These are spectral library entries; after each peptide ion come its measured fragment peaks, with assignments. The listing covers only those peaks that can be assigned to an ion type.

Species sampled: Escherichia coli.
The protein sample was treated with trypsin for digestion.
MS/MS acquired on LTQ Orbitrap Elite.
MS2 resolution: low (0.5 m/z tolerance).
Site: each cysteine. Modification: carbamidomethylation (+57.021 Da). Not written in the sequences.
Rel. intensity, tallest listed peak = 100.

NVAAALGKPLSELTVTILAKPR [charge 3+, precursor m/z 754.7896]
285.16|22 (b3)
471.31|29 (y4)
523.33|18 (b6-NH3)
584.64|23 (y5)
683.86|38 (b14 2+)
725.50|18 (b8)
769.83|14 (y14 2+)
774.67|19 (b16-H2O 2+)
783.78|13 (b16 2+)
798.67|26 (y7)
799.61|16 (y7 isotope)
822.65|25 (b9)
833.67|66 (y15 2+)
862.00|100 (y16 2+)
918.53|36 (y17 2+)
935.51|13 (b10)
989.52|45 (y19 2+)
1025.55|61 (y20 2+)
Posterior probability: 0.99